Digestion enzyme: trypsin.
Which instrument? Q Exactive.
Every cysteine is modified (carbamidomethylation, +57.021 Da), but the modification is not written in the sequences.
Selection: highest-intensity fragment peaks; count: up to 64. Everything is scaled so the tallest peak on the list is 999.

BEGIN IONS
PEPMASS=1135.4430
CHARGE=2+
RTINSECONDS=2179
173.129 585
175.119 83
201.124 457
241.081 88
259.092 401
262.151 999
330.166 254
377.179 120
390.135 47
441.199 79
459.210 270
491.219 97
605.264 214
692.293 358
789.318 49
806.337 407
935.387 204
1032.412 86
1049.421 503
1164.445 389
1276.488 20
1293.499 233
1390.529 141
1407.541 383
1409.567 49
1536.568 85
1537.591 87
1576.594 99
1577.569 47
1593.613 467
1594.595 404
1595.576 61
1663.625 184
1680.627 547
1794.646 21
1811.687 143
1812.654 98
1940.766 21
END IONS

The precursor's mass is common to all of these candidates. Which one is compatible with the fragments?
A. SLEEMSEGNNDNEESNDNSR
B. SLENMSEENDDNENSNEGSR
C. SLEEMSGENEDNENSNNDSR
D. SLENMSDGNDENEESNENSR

Answer: C, SLEEMSGENEDNENSNNDSR. The b and y ion matches total 14 for A, 4 for B, 19 for C and 4 for D.

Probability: 0.99
Fragment assignments: y1 +R at 175.119 | y2 +S at 262.151 | y3 +D at 377.179 | y4 +N at 491.219 | y5 +N at 605.264 | y6 +S at 692.293 | y7 +N at 806.337 | y8 +E at 935.387 | y9 +N at 1049.421 | y10 +D at 1164.445 | y11 +E at 1293.499 | y12 +N at 1407.541 | y13 +E at 1536.568 | y14 +G at 1593.613 | y15 +S at 1680.627 | y16 +M at 1811.687 | b2 +SL at 201.124 | b3 +E at 330.166 | b4 +E at 459.210 | y7-NH3 at 789.318 | y9-NH3 at 1032.412 | y11-NH3 at 1276.488 | y12-NH3 at 1390.529 | y14-NH3 at 1576.594 | y15-NH3 at 1663.625 | y16-NH3 at 1794.646 | b4-H2O at 441.199 | a2 at 173.129 | internal EE-H2O at 241.081 | internal EE at 259.092 | internal EEM at 390.135